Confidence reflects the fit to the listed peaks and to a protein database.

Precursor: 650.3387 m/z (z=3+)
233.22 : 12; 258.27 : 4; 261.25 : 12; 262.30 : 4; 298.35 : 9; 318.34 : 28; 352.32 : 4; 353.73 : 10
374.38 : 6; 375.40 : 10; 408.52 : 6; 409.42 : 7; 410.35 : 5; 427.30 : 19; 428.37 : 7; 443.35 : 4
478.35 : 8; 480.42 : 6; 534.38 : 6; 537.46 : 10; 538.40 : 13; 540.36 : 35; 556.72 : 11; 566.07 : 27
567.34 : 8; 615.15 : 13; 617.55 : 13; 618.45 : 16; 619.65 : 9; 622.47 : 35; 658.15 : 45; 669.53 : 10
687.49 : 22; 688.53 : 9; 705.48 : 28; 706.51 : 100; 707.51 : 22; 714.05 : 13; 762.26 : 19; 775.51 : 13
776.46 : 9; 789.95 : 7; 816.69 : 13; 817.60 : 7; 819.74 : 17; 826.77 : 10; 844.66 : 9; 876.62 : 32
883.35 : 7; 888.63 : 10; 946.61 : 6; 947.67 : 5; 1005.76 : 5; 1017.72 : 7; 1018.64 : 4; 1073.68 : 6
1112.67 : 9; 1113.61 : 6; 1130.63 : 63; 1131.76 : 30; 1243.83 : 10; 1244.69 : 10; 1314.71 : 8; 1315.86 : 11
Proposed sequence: (+42.01)-AALELFEQEGLAPYLSR
Conf.: 85%
Runners-up: n/a
PTMs: acetylation on the N-terminus
Molecular formula: C89H137N21O28
Monoisotopic mass: 1947.9942 Da
Precursor error: +0.0 ppm
Intensity explained: 74%
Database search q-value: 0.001
Taxon: Escherichia coli
Order taken from the database: A1-A2, S16-R17
Ion assignments:
y3+: 375.40
y4+: 538.40
y5++: 318.34
y6+: 706.51
y6++: 353.73
y8+: 876.62
y9+: 1005.76
y10++: 567.34
y12++: 705.48
y13++: 762.26
y14++: 826.77
y15++: 883.35
b3+: 298.35
b4+: 427.30
b5+: 540.36
b6+: 687.49
b9+: 1073.68
b9++: 537.46
b10+: 1130.63
b10++: 566.07
b11+: 1243.83
b11++: 622.47
b12+: 1314.71
b12++: 658.15
b15++: 844.66
y5-H2O+: 617.55
y5-NH3+: 618.45
b6-H2O+: 669.53
b10-H2O+: 1112.67
b4+ isotope: 428.37
b6+ isotope: 688.53
y6+ isotope: 707.51
b10+ isotope: 1131.76
b11+ isotope: 1244.69

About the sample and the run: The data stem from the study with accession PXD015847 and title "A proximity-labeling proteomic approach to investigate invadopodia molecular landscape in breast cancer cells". The sample comes from Homo sapiens. Conditions of this sample: strain: MDA-MB-231; material: cells; extract: avidin pulldown of biotinylated proteins. The proteins underwent trypsin digestion. The experiment used LTQ Orbitrap Velos as its mass spectrometer. Fragment m/z values are accurate only to about 0.5.